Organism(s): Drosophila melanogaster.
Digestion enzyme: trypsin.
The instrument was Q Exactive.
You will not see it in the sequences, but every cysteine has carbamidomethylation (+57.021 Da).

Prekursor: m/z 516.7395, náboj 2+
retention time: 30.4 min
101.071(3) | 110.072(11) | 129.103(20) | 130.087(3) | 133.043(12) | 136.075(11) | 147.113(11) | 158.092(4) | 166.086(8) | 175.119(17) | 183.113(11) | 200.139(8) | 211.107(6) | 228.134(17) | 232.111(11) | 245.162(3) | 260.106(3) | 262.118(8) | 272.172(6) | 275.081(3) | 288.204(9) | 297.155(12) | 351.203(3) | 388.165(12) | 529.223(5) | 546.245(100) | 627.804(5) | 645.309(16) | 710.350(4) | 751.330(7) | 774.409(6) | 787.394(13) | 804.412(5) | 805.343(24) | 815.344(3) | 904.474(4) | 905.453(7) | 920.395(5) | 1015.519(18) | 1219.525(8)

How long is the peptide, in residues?
A total of 8 residues.

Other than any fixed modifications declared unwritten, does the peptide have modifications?
The answer is no.

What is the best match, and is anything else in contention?
LNCVPCNR
Reliability: high, 98%

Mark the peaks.
133.043 Imm-C(cam)
158.092 y1-NH3+
175.119 y1+
200.139 a2+
211.107 b2-NH3+
228.134 b2+
232.111 internal CV-CO
260.106 internal CV
275.081 internal NC
388.165 b3+
529.223 y4-NH3+
546.245 y4+
645.309 y5+
805.343 y6+

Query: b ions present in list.
b2 and b3.

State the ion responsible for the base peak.
The peak at m/z 546.245 belongs to y4+, i.e. the last 4 residues (PCNR), charge 1+.

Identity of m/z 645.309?
That peak, m/z 645.309, is y5+: the last 5 residues (VPCNR), charge 1+.

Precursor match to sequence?
The calculated m/z comes out at 516.7393, for an error of +0.4 ppm.